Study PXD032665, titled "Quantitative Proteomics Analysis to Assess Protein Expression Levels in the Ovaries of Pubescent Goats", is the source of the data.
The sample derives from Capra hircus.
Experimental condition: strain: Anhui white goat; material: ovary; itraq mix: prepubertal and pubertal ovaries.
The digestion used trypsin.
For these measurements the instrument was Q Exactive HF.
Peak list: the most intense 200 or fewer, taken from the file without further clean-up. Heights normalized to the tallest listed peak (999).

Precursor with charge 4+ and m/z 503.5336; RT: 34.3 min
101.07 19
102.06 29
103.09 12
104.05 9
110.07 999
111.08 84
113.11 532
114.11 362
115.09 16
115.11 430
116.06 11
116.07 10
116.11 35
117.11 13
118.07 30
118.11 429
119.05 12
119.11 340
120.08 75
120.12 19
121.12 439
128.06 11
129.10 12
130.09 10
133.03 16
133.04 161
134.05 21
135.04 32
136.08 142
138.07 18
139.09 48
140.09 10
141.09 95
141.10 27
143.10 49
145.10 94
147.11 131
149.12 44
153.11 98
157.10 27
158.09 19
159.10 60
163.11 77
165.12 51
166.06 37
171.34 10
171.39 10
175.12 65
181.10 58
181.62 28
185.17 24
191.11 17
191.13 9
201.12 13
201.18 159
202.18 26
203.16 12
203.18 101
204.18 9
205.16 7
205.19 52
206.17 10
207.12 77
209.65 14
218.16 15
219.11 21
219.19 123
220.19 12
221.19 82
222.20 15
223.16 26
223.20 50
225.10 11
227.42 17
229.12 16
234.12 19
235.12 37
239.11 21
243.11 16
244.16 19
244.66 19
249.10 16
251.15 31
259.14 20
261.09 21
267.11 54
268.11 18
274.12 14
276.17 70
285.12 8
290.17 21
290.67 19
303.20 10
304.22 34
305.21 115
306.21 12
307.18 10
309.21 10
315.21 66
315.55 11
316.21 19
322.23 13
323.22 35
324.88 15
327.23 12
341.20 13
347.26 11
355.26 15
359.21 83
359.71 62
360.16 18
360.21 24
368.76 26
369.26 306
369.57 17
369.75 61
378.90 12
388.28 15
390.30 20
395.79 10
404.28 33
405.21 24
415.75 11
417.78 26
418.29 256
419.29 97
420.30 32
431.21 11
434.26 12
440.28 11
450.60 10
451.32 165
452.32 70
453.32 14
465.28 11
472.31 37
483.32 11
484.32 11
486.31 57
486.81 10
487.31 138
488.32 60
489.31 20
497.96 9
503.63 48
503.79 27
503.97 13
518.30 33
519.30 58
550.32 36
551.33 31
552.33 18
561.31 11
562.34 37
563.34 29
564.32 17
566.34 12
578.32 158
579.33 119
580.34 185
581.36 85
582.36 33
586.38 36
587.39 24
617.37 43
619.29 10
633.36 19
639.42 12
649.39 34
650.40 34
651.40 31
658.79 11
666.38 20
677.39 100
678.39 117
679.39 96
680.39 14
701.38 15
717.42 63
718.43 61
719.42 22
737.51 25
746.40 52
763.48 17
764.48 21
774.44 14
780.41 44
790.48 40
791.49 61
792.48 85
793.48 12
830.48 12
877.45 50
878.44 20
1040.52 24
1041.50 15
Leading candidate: [+304.2054]-K[+304.2054]PHYMEVLETR (prob. 99%)
Modified residues: an iTRAQ 8-plex tag on the N-terminus and an iTRAQ 8-plex tag on K1
Precursor error: -6.4 ppm
Share of listed intensity explained: 43%
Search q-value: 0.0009
Order taken from the database: none
Ions assigned: 102.06 imm E, 104.05 imm M, 110.07 imm H, 111.08 imm H iso1, 113.11 tag reporter, 114.11 tag reporter, 115.11 tag reporter, 116.11 tag reporter, 117.11 tag reporter, 118.11 tag reporter, 119.11 tag reporter, 120.12 tag reporter, 121.12 tag reporter, 136.08 imm Y, 158.09 y1-NH3, 175.12 y1, 259.14 y2-NH3, 276.17 y2, 360.16 int MEV, 369.26 b1++, 369.75 b1++ iso1, 378.90 b4+++, 405.21 y3, 417.78 b2++, 486.31 b3++, 486.81 b3++ iso1, 518.30 y4, 617.37 y5, 633.36 b5++, 737.51 b1, 746.40 y6, 877.45 y7, 1040.52 y8